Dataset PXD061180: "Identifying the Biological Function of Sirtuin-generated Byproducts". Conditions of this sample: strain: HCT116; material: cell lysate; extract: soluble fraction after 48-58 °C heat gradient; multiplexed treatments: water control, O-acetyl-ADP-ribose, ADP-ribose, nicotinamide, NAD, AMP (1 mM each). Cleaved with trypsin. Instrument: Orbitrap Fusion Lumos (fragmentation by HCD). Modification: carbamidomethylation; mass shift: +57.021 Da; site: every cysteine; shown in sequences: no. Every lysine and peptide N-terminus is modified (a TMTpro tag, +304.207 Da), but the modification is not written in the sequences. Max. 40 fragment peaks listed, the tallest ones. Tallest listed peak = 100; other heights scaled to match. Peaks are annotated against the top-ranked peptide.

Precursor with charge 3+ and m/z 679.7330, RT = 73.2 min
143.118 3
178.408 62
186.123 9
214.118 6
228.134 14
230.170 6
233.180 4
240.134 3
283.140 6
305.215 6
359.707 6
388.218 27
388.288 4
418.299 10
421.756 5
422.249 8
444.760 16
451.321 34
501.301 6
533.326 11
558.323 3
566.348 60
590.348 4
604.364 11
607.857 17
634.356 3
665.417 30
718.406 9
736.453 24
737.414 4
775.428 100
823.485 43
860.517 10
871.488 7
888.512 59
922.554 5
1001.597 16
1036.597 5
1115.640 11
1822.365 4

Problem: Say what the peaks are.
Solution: y1 +K (451.32); y2 +D (566.35); y3 +V (665.42); y4 +A (736.45); y5 +S (823.49); y6 +V (922.55); y7 +N (1036.60); b1 +I (418.30); b2 +D (533.33); b3 +A (604.36); b4 +N (718.41); b5 +G (775.43); b6 +I (888.51); b7 +L (1001.60); b8 +N (1115.64); b6-NH3 (871.49); a6 (860.52); int(NV-CO) (186.12); int(NV) (214.12); int(LN) (228.13); intact tag (305.22)

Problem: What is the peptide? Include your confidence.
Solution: IDANGILNVSAVDK (firm)

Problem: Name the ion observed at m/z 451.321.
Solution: The ion observed at m/z 451.321 is y1. It represents the last residue (K), charge 1+.

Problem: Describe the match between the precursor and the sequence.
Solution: Calculation gives m/z 679.7327, hence an error of +0.4 ppm.

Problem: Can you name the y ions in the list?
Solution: y1, y2, y3, y4, y5, y6 and y7.

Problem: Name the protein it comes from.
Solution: Heat shock cognate 71 kDa protein (HSPA8, P11142), residues 480 to 493.